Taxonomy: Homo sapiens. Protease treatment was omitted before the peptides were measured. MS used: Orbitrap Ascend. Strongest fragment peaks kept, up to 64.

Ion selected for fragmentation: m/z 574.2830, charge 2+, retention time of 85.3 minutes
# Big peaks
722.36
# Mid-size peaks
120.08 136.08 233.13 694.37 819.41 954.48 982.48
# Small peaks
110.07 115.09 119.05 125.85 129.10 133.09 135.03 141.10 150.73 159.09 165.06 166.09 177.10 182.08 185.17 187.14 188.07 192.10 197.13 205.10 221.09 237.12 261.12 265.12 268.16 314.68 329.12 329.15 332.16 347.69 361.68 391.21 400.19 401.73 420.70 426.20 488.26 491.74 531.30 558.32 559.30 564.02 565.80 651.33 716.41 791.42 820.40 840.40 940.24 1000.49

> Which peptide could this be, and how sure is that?
  FSRPAYPYF | very strong, 99%

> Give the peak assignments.
166.09 = y1+; 329.15 = y2+; 426.20 = y3+; 1000.49 = y8+; 391.21 = b3+; 488.26 = b4+; 559.30 = b5+; 722.36 = b6+; 361.68 = b6++; 819.41 = b7+; 982.48 = b8+; 491.74 = b8++; 531.30 = a5+; 694.37 = a6+; 791.42 = a7+; 954.48 = a8+; 233.13 = YP-CO internal; 261.12 = YP internal; 332.16 = PAY internal; 120.08 = immonium F; 136.08 = immonium Y